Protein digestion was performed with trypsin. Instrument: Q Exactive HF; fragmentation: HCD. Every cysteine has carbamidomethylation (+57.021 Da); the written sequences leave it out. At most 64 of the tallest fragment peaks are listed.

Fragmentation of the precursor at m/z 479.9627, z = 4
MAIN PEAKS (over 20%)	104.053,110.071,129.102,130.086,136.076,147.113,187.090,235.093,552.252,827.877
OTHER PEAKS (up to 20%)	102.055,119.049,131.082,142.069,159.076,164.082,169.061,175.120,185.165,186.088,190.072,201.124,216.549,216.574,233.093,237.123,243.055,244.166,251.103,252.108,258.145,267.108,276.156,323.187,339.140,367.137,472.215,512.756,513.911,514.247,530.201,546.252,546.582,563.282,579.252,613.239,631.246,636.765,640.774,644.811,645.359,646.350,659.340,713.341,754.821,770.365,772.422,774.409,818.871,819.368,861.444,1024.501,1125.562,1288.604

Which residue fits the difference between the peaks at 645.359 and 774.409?
The observed gap, 129.050, agrees with the residue mass of glutamate (E), 129.043.

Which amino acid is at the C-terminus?
That is lysine (K).

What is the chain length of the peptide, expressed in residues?
Its length is 16 residues.

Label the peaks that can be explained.
102.055 immonium E, 104.053 immonium M, 110.071 immonium H, 129.102 y1-H2O, 130.086 y1-NH3, 136.076 immonium Y, 147.113 y1, 233.093 int YS-H2O, 235.093 a2, 251.103 int YS, 252.108 int GGH, 258.145 y2-H2O, 276.156 y2, 323.187 y5++, 367.137 int N[+0.9840]GGH, 512.756 y8++, 513.911 y13+++, 514.247 y13+++ 13C, 552.252 y14+++, 563.282 y9++, 644.811 y10++, 645.359 y5, 713.341 y11++, 770.365 y13++, 774.409 y6, 818.871 y14-H2O++, 819.368 y14-NH3++, 827.877 y14++, 861.444 y7, 1024.501 y8, 1125.562 y9, 1288.604 y10

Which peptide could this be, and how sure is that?
MMN[+0.9840]GGHYTYSENRVEK (prob. 98%)

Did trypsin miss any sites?
1 missed, following R13.

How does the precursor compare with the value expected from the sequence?
The m/z should be 479.9621 in theory, so the error is +1.3 ppm.

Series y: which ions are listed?
y1, y2, y5, y6, y7, y8, y9, y10, y11, y13 and y14.